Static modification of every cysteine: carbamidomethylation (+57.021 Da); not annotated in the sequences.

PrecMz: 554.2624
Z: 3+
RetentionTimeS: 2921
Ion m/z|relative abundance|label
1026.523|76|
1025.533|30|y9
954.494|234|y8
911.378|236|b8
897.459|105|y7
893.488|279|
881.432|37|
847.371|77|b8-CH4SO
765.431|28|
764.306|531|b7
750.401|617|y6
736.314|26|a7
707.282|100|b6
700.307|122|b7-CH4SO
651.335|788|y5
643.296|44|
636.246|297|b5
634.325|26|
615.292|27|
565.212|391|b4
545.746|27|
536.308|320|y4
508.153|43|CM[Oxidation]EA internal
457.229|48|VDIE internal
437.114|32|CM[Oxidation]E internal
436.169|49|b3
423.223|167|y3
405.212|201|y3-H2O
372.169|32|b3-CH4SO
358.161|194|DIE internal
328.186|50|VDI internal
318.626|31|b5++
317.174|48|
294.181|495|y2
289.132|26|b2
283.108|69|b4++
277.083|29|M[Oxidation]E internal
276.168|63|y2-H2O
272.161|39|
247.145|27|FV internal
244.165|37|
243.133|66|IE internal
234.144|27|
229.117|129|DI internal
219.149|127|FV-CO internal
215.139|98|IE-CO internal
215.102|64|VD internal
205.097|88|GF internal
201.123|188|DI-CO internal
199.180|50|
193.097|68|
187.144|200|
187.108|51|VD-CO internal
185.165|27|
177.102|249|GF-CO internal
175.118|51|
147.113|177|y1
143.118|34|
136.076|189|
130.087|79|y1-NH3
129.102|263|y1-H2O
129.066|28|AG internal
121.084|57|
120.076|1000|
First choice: KCM[Oxidation]EAAGFVDIEFK, probability 0.99
Molecular formula: C73H113N17O23S2 | Matched intensity: 75% | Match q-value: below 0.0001 | Residues the ladder does not order: K1-C2

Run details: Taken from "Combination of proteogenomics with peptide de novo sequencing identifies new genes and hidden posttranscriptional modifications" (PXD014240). The origin of the sample is Sordaria macrospora. Sample details: strain: R19027 (wild type); genotype: wild type; genome: PRJNA391581; material: mycelium; time: 7 days; medium: BMM liquid medium; method: trypsin digestion, pH 8. Proteins were subjected to digestion with trypsin.